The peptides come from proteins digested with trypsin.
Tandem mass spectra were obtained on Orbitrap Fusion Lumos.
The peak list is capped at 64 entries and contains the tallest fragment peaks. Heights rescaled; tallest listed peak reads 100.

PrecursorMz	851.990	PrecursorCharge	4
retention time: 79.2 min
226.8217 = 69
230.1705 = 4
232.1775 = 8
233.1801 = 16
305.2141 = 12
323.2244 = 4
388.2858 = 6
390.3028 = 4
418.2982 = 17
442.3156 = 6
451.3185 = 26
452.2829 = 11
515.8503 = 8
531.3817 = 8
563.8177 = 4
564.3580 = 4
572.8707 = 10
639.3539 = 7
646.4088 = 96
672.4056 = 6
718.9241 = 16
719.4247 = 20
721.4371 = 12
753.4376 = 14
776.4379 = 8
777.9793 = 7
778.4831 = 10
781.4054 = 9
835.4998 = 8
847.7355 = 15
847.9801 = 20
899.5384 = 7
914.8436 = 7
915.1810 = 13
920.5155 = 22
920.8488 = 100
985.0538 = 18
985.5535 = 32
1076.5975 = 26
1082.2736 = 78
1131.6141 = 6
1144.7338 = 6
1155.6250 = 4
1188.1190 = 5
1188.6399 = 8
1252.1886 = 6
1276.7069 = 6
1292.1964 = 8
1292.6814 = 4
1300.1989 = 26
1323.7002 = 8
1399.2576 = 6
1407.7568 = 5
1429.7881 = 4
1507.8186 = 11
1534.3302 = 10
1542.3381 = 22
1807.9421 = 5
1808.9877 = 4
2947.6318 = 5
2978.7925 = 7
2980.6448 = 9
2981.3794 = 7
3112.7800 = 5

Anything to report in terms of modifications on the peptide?
The answer is yes: a TMTpro tag on the N-terminus, a TMTpro tag on K21 and a TMTpro tag on K22.

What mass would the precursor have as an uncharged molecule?
M = (m/z − 1.00728) × 4 = 3403.931 Da.

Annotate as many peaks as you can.
* 305.2141 = whole tag
* 390.3028 = a1
* 418.2982 = b1
* 442.3156 = y2²⁺
* 451.3185 = y1
* 452.2829 = b5²⁺
* 515.8503 = y3²⁺
* 531.3817 = b2
* 564.3580 = y4-NH3²⁺
* 572.8707 = y4²⁺
* 646.4088 = b3
* 718.9241 = y6²⁺
* 719.4247 = y6²⁺ M+1
* 721.4371 = b11²⁺
* 776.4379 = y7²⁺
* 777.9793 = b12²⁺
* 778.4831 = b12²⁺ M+1
* 847.7355 = precursor-NH3⁴⁺
* 847.9801 = precursor-NH3⁴⁺ M+1
* 920.5155 = y19³⁺
* 985.0538 = b16²⁺
* 985.5535 = b21³⁺
* 1144.7338 = y4
* 1188.1190 = b19²⁺

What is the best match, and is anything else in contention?
(+304.21)-LLDTRPAIGTVLNQGDYENFK(+304.21)K(+304.21)
Match probability: 99%

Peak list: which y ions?
y1, y2, y3, y4, y6, y7 and y19.

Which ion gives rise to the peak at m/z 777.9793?
The m/z 777.9793 peak is b12²⁺, meaning the first 12 residues (LLDTRPAIGTVL), charge 2+.

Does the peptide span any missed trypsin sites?
1 missed, following K21.